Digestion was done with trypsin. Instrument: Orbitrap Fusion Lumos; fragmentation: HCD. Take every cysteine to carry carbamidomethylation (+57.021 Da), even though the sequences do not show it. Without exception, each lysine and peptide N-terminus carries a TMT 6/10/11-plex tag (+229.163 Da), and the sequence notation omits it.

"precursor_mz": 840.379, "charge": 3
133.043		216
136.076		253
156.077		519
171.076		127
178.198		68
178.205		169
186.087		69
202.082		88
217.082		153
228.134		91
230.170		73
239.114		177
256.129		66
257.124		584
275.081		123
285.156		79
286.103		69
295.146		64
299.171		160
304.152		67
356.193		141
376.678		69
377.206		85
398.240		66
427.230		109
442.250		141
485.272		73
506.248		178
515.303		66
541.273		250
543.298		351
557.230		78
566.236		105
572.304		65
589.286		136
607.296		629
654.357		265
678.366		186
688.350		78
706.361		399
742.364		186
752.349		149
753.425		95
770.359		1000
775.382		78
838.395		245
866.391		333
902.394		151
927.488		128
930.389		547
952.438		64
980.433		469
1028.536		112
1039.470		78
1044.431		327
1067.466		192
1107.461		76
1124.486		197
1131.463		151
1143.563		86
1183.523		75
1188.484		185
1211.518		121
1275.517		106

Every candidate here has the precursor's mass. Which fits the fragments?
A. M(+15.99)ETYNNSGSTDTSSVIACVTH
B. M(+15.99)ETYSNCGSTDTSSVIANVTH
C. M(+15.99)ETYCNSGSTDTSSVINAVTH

Option C. The b and y ion matches total 7 for A, 16 for B and 19 for C.

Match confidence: 0.99
Identified fragments: b(4) (770.359) | b(3) (607.296) | y(2) (257.124) | b(5) (930.389) | y(1) (156.077) | b(6)-CH4SO (980.433) | b(4)-CH4SO (706.361) | b(3)-CH4SO (543.298) | y(17)-H2O^2 (866.391) | b(6) (1044.431) | y(6) (654.357) | Imm-Y (136.076) | y(5) (541.273) | Imm-C(cam) (133.043) | b(8)-CH4SO (1124.486) | b(7)-CH4SO (1067.466) | a(4) (742.364) | b(8) (1188.484) | b(2) (506.248) | y(2)-H2O (239.114) | int. INA (299.171) | int. TD (217.082) | a(5) (902.394) | b(7) (1131.463) | b(4)-H2O (752.349) | y(3) (356.193) | b(2)-CH4SO (442.250) | b(3)-H2O (589.286) | y(9) (927.488) | int. CN (275.081) | b(9)-CH4SO (1211.518) | y(10) (1028.536) | y(4) (427.230) | b(9) (1275.517) | y(7) (753.425) | int. IN (228.134) | int. NS (202.082) | y(11) (1143.563) | b(1) (377.206) | int. NAV (285.156) | whole tag (230.170) | int. NA (186.087) | int. VINA (398.240)